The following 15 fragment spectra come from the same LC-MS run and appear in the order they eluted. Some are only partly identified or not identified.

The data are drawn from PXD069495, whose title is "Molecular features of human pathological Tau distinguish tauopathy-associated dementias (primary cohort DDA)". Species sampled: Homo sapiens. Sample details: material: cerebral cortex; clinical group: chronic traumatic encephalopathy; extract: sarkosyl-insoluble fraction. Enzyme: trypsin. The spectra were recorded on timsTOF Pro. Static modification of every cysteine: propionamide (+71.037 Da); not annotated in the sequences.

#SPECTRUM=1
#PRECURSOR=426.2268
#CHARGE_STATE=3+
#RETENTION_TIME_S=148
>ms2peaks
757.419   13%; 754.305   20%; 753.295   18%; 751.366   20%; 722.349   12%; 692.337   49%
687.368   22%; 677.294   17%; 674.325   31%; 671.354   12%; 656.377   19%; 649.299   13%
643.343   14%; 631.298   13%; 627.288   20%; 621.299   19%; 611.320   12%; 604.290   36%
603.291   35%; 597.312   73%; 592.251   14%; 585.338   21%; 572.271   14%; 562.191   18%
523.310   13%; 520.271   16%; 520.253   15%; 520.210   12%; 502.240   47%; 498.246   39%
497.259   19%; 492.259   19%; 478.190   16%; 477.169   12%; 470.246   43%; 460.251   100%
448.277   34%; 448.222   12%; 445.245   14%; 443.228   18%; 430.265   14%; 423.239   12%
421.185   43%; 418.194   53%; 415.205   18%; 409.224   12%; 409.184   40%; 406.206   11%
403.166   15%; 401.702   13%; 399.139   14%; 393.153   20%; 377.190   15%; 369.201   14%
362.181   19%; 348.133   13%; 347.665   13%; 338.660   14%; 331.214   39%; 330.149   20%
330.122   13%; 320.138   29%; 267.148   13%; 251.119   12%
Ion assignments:
320.138,b3
403.166,b4-H2O
409.224,int(AHTV)
415.205,b8++
421.185,b4
423.239,int(TAHL)
430.265,y4-H2O
448.277,y4
492.259,a5
502.240,b5-H2O
520.253,b5
585.338,y5
603.291,b6-H2O
621.299,b6
656.377,y6
674.325,b7-H2O
692.337,b7
757.419,y7
Interpretation: [Glu->pyro-Glu]-EAHTVTAHLTSK - 65%

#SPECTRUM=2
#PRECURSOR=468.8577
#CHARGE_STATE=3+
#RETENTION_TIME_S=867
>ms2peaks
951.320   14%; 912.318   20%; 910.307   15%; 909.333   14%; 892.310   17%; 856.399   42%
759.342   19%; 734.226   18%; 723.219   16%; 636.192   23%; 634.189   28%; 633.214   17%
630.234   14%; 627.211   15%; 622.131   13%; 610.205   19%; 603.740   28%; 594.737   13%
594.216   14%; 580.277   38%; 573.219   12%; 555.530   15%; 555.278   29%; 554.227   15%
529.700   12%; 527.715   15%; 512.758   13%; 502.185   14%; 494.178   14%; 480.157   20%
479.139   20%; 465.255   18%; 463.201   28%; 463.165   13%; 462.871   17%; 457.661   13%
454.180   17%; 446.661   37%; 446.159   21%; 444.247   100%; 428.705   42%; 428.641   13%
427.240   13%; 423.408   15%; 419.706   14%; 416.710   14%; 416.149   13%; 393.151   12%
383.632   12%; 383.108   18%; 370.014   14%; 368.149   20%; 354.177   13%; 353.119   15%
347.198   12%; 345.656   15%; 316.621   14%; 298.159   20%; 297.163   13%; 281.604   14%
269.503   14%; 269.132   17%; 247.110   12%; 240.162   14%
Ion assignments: no assignments
Interpretation: no reliable match

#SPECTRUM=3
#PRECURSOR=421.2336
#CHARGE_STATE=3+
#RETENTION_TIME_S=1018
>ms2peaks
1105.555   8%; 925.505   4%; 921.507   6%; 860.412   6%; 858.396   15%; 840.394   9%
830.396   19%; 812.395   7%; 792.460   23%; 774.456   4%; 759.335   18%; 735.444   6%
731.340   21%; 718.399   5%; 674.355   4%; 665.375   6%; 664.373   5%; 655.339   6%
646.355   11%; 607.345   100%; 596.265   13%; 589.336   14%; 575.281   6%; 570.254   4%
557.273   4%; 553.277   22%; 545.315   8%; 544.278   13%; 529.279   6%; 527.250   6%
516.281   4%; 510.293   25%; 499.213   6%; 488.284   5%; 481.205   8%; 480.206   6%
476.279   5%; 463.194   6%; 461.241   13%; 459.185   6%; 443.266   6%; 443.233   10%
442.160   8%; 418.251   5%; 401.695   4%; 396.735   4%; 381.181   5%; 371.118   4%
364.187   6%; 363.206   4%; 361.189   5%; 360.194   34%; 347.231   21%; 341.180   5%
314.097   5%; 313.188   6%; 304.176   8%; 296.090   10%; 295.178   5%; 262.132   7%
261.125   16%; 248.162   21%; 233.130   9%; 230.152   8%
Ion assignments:
230.152,y2-H2O
248.162,y2
304.176,y5++
313.188,a4
341.180,b4
347.231,y3
360.194,int(PYV)
364.187,int(YVT)
396.735,y7++
461.241,int(PYVT)
488.284,int(KPYV)
510.293,y4
527.250,b6
589.336,y5-H2O
607.345,y5
655.339,b7
735.444,y6
774.456,y7-H2O
792.460,y7
921.507,y8
Interpretation: ALS[Dehydrated]SEGKPYVTK - 40%; or ALSS[Dehydrated]EGKPYVTK - 40%
The site of the modification is ambiguous.

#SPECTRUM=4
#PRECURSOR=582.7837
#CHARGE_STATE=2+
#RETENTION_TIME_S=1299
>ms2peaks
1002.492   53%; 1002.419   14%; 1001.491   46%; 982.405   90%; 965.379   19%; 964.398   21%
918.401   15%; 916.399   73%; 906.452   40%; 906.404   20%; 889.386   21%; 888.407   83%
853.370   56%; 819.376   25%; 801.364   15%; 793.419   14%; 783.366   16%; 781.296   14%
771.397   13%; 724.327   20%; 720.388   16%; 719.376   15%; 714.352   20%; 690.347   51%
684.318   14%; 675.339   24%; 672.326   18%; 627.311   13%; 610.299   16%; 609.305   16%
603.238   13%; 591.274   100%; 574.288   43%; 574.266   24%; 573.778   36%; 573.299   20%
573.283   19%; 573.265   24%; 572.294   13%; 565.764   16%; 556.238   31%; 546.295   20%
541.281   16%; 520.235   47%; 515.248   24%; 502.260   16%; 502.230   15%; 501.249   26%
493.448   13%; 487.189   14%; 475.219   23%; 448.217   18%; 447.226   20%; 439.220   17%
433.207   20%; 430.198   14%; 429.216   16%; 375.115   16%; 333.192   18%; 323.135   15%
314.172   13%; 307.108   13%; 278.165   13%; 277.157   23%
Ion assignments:
277.157,b2
433.207,y4
447.226,a4
475.219,b4
501.249,y10++
502.230,y5-H2O
520.235,y5
546.295,a5
573.265,y6-H2O
573.778,parent-H2O++
574.266,parent-NH3++
574.288,b5
591.274,y6
627.311,b6-H2O
672.326,y7-H2O
690.347,y7
714.352,b7-H2O
783.366,y8-H2O
888.407,y9
1001.491,y10
1002.492,y10 iso1
Interpretation: YLSE[Dehydrated]VASGDNK - 50%; or YLS[Dehydrated]EVASGDNK - 35%
The site of the modification is ambiguous.

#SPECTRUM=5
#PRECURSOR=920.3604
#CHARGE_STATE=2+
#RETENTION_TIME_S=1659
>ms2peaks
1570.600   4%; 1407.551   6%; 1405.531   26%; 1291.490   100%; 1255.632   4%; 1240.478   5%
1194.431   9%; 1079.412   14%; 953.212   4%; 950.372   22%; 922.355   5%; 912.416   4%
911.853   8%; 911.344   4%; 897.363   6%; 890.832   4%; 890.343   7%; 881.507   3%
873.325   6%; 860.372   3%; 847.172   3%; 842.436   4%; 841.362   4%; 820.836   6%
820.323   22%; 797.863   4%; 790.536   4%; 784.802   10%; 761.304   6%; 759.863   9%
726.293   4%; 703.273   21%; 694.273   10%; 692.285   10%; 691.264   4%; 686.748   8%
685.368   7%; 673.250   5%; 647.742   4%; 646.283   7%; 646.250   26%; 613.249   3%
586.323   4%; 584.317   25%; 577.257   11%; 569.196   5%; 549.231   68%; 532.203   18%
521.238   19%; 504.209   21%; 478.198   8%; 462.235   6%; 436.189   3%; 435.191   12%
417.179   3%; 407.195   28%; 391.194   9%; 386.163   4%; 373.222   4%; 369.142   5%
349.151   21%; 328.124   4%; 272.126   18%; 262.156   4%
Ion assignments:
262.156,y2
272.126,b3
349.151,int(AYN)
391.194,y3
407.195,a4
417.179,b4-H2O
435.191,b4
462.235,y4
521.238,a5
532.203,b5-NH3
549.231,b5
577.257,y5
646.250,y11++
646.283,b6
692.285,y6
694.273,y12-H2O++
703.273,y12++
761.304,b7
784.802,y13++
820.323,y14++
873.325,b8-NH3
890.343,b8
911.344,parent-H2O++
911.853,parent-NH3++
950.372,y8
1079.412,y9
1194.431,y10
1291.490,y11
1405.531,y12
Interpretation: AEAYNPDEEEDDAESR - 99%

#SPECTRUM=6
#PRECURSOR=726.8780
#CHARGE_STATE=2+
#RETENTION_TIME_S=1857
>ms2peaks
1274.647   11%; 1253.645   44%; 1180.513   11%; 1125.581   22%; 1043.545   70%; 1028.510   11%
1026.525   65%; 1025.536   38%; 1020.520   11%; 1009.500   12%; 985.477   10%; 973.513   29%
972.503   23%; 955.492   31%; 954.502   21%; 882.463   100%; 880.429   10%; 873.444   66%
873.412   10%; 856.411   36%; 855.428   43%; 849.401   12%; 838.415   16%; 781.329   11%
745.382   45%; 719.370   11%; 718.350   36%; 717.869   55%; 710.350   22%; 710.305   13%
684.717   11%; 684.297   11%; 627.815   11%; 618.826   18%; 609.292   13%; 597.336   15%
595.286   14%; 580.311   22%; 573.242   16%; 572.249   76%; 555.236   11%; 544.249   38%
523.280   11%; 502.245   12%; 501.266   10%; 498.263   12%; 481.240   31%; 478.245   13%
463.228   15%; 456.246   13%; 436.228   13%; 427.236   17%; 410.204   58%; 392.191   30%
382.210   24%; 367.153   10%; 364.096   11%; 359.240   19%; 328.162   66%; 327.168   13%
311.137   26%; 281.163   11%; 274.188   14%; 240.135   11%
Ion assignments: no assignments
Interpretation: unknown

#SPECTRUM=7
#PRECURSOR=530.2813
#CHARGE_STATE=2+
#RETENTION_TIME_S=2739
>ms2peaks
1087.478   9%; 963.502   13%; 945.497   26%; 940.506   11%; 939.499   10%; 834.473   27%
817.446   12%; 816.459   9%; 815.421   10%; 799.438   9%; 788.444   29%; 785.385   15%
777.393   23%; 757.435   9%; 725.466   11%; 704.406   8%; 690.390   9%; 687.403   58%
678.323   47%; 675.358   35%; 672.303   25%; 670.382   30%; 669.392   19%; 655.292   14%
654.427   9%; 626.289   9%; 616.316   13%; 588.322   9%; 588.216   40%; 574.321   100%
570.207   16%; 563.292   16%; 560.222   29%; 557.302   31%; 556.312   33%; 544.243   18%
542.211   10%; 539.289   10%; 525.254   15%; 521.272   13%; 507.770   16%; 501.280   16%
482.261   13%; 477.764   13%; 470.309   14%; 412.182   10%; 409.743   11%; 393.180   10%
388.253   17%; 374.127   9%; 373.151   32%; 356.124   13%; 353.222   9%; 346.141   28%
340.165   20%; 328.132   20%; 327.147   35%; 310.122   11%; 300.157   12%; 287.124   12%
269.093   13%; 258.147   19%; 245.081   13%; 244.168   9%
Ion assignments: no assignments
Interpretation: unknown

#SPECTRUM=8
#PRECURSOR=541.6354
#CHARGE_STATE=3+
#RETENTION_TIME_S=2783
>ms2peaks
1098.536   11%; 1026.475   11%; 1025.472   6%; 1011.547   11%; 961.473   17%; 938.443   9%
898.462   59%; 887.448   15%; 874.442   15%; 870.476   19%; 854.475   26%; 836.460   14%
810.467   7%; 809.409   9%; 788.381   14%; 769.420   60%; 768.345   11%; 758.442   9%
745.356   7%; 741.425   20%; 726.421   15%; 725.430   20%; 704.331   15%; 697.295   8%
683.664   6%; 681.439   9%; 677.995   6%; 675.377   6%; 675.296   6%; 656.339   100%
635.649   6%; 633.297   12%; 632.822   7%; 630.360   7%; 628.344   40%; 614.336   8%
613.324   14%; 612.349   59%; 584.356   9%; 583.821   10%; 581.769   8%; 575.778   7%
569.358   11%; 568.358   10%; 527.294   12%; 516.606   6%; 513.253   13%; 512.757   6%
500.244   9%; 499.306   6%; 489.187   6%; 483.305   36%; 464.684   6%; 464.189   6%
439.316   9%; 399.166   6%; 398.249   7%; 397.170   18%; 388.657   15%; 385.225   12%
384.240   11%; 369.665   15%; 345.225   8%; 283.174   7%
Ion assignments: no assignments
Interpretation: unassigned

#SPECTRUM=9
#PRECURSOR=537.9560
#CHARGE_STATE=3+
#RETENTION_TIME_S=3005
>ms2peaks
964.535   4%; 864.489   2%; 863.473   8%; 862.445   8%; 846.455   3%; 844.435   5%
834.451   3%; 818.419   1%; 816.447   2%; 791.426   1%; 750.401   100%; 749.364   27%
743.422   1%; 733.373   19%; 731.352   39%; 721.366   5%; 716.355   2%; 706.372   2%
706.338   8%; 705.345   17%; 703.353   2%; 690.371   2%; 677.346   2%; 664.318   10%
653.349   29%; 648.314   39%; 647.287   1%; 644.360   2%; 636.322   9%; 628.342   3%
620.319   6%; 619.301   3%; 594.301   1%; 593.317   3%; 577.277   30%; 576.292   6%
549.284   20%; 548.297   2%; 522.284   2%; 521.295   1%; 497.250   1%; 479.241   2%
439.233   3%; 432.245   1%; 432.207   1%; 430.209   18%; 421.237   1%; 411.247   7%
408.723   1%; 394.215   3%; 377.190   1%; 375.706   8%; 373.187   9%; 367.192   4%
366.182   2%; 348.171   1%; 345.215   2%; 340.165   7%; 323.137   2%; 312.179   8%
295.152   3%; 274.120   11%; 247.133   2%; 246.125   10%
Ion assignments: no assignments
Interpretation: unassigned

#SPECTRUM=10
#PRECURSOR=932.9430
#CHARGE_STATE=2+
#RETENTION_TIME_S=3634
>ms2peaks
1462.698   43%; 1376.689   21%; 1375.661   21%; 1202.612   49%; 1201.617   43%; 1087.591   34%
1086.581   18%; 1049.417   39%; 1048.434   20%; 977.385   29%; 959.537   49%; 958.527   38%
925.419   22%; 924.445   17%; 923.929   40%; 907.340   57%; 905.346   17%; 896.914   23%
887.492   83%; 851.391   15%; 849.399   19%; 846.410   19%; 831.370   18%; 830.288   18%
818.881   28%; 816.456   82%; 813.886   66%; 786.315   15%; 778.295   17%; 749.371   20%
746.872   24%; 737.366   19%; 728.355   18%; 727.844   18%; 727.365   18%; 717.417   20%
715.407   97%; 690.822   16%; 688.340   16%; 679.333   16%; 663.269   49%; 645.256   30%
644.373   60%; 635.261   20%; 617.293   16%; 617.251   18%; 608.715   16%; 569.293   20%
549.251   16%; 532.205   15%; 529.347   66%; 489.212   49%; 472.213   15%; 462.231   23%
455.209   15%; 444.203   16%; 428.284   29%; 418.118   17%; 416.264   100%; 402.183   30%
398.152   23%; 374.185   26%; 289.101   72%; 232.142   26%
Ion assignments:
232.142,y2
289.101,b3
374.185,a4
402.183,b4
416.264,y4
489.212,b5
529.347,y5
635.261,a6
644.373,y6
645.256,b6-H2O
663.269,b6
679.333,y14-H2O++
688.340,y14++
715.407,y7
778.295,b7
816.456,y8
887.492,y9
923.929,parent-NH3++
958.527,y10
959.537,y10 iso1
977.385,b10
1048.434,b11
1086.581,y12
1087.591,y12 iso1
1201.617,y13
1202.612,y13 iso1
1375.661,y14
1462.698,y15
Interpretation: CGGLSCN[Deamidated]GAAATADLALGR selected as M+1 - 90%

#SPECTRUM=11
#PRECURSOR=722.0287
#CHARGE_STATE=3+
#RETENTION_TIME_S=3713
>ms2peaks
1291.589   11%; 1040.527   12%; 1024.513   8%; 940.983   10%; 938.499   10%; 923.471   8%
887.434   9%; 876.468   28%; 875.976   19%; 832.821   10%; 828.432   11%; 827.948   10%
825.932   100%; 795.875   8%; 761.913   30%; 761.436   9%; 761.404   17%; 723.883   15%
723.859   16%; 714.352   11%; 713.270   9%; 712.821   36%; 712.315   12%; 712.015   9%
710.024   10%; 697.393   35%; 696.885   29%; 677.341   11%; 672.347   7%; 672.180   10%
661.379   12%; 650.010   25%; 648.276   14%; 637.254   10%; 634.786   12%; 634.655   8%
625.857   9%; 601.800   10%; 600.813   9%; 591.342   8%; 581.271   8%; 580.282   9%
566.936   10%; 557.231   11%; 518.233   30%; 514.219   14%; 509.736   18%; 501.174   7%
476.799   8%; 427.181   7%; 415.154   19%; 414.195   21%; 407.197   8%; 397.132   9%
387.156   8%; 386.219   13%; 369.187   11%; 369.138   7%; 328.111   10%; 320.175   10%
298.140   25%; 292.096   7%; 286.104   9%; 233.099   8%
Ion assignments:
286.104,b3
298.140,int(S[Dehydrated]EV)
369.187,y3-NH3
386.219,y3
387.156,a4
397.132,b4-H2O
415.154,b4
427.181,int(ES[Dehydrated]EV)
514.219,b5
580.282,y5-H2O
581.271,y5-NH3
625.857,y11++
661.379,y12++
696.885,y13++
697.393,y13++ iso1
761.404,y14++
825.932,y15++
Interpretation: SES[Dehydrated]EVEEAAAIIAQRPDNPR - 10%; or S[Dehydrated]ESEVEEAAAIIAQRPDNPR - 10%; or SESE[Dehydrated]VEEAAAIIAQRPDNPR - 10%; or SE[Dehydrated]SEVEEAAAIIAQRPDNPR - 10%
The site of the modification is ambiguous.

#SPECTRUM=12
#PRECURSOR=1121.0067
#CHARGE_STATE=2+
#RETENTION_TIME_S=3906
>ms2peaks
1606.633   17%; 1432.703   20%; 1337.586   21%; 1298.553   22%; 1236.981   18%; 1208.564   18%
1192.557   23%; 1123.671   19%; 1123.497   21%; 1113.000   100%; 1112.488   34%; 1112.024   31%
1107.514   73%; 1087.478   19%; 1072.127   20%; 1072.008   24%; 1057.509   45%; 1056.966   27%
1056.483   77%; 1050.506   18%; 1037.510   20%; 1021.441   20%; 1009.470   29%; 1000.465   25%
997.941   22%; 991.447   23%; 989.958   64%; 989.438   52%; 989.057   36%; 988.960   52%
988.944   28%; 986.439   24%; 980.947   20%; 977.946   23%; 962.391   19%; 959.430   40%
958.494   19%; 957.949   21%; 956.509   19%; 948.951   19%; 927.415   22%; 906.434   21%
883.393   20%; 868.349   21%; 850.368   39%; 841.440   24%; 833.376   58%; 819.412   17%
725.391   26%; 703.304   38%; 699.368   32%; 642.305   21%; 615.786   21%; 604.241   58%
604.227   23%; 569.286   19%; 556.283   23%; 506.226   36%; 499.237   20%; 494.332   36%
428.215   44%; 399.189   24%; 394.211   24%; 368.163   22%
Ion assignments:
506.226,y4
959.430,b16-H2O++
989.438,b8
1337.586,y11
Interpretation: YEDLYAFSYNPKQNDSER selected as M+2 - 35%

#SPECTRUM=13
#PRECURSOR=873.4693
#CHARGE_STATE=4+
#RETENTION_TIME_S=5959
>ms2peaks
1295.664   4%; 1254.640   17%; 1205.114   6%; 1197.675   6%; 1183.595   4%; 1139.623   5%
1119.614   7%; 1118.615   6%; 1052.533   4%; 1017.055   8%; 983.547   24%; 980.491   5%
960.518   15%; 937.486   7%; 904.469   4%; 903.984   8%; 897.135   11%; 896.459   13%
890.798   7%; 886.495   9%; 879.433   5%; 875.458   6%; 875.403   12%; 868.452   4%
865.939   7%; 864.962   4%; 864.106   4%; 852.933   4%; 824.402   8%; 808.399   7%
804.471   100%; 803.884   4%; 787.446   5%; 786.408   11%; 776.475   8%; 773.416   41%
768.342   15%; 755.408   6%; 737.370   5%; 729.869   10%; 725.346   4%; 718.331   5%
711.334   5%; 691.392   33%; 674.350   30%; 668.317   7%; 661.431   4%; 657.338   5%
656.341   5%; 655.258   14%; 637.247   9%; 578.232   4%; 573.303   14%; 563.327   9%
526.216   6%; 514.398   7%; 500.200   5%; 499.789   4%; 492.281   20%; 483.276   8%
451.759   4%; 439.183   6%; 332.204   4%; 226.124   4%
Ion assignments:
439.183,int(PPED)
483.276,y9-H2O++
492.281,y9++
499.789,b9++
526.216,int(PPEDS)
563.327,b5
573.303,y5
655.258,int(PPEDSE)
656.341,y6-H2O
674.350,y6
691.392,b6
729.869,b13++
755.408,y7-H2O
773.416,y7
776.475,a7
786.408,b14++
787.446,b7-NH3
804.471,b7
864.106,y24+++
886.495,y8
896.459,y25+++
903.984,y17++
960.518,y18++
983.547,y9
1017.055,y19++
1139.623,y11
1205.114,b22++
1254.640,b23++
1295.664,y24++
Interpretation: LIQHAQIPPEDSEIITNMAHLGVPIVTDST[Dehydrated]LR - 15%; or LIQHAQIPPEDSEIITNMAHLGVPIVTDS[Dehydrated]TLR - 10%; or LIQHAQIPPEDSEIITNMAHLGVPIVTD[Dehydrated]STLR - 10%
The site of the modification is ambiguous.

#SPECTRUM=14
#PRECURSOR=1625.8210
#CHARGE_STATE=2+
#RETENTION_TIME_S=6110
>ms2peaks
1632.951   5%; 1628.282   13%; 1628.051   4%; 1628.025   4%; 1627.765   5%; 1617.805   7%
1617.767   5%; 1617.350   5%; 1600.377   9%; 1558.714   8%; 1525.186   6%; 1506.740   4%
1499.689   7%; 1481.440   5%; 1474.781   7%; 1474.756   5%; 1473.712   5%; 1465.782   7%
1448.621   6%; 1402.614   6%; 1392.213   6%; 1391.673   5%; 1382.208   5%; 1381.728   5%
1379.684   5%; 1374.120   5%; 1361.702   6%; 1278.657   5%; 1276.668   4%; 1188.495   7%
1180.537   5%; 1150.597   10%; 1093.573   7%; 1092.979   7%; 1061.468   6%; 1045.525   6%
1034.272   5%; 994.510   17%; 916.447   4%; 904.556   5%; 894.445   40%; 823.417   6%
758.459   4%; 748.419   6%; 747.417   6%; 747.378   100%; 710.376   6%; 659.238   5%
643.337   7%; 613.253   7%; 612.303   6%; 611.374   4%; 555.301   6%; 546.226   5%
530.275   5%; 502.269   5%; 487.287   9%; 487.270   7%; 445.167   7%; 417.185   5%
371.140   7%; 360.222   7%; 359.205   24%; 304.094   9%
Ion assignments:
304.094,b2
359.205,y3
417.185,b3
487.270,y4
747.378,y6
894.445,y7
1188.495,b10
1278.657,y11
1465.782,y27-NH3++
1558.714,b14
Interpretation: CELIN[Deamidated]GIEDESVALTLSLEGVVFPYQPSR - 30%

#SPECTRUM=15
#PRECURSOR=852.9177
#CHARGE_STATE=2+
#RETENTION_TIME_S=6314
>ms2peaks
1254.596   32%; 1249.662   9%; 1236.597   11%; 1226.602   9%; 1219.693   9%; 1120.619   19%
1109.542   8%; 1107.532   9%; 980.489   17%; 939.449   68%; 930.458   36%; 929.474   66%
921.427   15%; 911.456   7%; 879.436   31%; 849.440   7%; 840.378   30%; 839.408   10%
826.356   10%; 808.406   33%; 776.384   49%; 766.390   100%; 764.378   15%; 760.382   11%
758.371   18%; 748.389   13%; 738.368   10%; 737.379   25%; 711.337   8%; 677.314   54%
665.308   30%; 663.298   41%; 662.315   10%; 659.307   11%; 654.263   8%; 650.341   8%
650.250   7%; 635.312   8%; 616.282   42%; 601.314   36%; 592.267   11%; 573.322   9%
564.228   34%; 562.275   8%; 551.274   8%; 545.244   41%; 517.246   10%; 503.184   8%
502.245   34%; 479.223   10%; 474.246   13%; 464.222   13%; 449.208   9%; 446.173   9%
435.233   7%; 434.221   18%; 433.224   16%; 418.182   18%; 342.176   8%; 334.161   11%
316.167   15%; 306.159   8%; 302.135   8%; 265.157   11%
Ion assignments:
265.157,y2
302.135,int(TEA)
316.167,int(PAF)
433.224,y3-H2O
502.245,int(PAFW)
592.267,b5
601.314,int(PAFWV)
663.298,b6
748.389,a7
758.371,b7-H2O
766.390,y6
776.384,b7
911.456,a8
921.427,b8-H2O
929.474,y7
939.449,b8
1107.532,b10
1236.597,b11-H2O
1254.596,b11
Interpretation: VDFTEALYPAFWVF - 99%